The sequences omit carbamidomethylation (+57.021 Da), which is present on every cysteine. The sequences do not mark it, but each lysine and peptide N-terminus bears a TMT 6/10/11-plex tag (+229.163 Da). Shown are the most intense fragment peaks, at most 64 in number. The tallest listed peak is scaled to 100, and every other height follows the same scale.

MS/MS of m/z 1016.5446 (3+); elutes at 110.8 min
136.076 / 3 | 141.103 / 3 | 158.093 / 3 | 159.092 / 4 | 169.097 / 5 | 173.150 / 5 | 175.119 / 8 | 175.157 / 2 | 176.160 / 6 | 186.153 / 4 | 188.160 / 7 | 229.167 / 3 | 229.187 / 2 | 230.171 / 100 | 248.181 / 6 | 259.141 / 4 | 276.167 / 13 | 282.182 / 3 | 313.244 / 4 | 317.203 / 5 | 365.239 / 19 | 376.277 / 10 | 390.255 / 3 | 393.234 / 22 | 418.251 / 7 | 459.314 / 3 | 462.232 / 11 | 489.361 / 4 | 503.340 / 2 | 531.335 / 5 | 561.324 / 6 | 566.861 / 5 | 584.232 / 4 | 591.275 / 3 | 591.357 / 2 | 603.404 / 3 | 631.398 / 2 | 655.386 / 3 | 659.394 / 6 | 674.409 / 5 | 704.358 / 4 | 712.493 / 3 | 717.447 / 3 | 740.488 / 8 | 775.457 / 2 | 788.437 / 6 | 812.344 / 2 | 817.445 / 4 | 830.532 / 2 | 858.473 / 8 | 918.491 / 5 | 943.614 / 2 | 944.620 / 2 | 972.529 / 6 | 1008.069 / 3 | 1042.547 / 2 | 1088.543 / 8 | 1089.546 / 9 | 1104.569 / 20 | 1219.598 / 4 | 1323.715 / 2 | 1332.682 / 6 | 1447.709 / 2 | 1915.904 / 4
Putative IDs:
1. YPALTKPENQDIDWTLLEGETR (confidence 99%)
Modified residues: only the fixed ones
Molecular formula: C131[13C]8H217N31[15N]2O43
Monoisotopic mass: 3046.6017 Da
Precursor error: +3.4 ppm
Bond coverage: 16 of 21
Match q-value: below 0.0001
Protein: Plastin-3 (Pls3, Q99K51)
Measured neutral mass: 3046.612 Da
Order not fixed by the main ion series: P2-A3, P7-Q10, G19-E20
Marked peaks: 136.076 is Y immonium, 158.093 is y1-17, 159.092 is W immonium, 175.119 is y1, 230.171 is intact tag, 259.141 is y2-17, 276.167 is y2, 282.182 is internal PAL, 365.239 is a1, 393.234 is b1, 462.232 is y4, 561.324 is b3, 566.861 is b6^2, 584.232 is internal PENQD, 591.275 is y5, 674.409 is b4, 704.358 is y6, 740.488 is internal PALTK, 775.457 is b5, 817.445 is y7, 858.473 is b11^2, 918.491 is y8, 972.529 is b13^2, 1104.569 is y9, 1219.598 is y10, 1332.682 is y11, 1447.709 is y12, 1915.904 is y16
Probably co-isolated: STLQEANDILNNLK, 2+, precursor 1016.08. Ions: 376.277 is y1, 418.251 is b2, 489.361 is y2, 531.335 is b3, 603.404 is y3, 659.394 is b4, 717.447 is y4, 788.437 is b5, 830.532 is y5, 943.614 is y6, 1088.543 is b8

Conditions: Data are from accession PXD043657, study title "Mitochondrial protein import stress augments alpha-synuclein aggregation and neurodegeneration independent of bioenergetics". The material is from Mus musculus. The peptides result from digestion with trypsin. MS used: Orbitrap Fusion Lumos.